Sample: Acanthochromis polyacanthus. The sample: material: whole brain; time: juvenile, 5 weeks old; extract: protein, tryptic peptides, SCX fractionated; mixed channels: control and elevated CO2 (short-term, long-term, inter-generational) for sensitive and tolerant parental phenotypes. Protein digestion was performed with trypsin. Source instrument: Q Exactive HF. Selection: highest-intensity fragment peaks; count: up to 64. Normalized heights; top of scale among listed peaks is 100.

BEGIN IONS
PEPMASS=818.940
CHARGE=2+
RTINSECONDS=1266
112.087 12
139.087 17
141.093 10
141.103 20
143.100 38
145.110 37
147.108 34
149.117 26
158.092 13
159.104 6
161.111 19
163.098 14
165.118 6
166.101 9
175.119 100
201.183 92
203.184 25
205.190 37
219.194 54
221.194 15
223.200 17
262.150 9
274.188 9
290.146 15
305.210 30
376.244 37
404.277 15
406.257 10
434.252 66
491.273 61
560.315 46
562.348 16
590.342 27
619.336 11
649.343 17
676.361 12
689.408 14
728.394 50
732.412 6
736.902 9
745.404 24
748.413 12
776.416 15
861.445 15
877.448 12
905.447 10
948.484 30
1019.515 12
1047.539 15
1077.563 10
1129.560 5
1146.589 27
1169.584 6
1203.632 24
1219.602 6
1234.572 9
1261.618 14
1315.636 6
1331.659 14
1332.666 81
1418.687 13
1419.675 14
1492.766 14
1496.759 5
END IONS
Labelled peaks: 175.119 -> y1 +R; 560.315 -> y5; 861.445 -> y8 +SVN[Deamidated]; 948.484 -> y9 +S; 1047.539 -> y10 +V; 1146.589 -> y11 +V; 1203.632 -> y12 +G; 434.252 -> b1 +[iTRAQ8plex]-E; 491.273 -> b2 +G; 590.342 -> b3 +V; 689.408 -> b4 +V; 1077.563 -> b8; 158.092 -> y1-NH3; 406.257 -> a1; 562.348 -> a3; 112.087 -> imm(R-NH3); 305.210 -> whole tag
Best match: [iTRAQ8plex]-EGVVSSVN[Deamidated]TVANR
Conf.: 0.95
Other candidates: none
Theoretical neutral mass: 1635.8735 Da | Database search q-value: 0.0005 | Neutral mass: 1635.865 Da | Residues the ladder does not order: S6-N8, T9-N12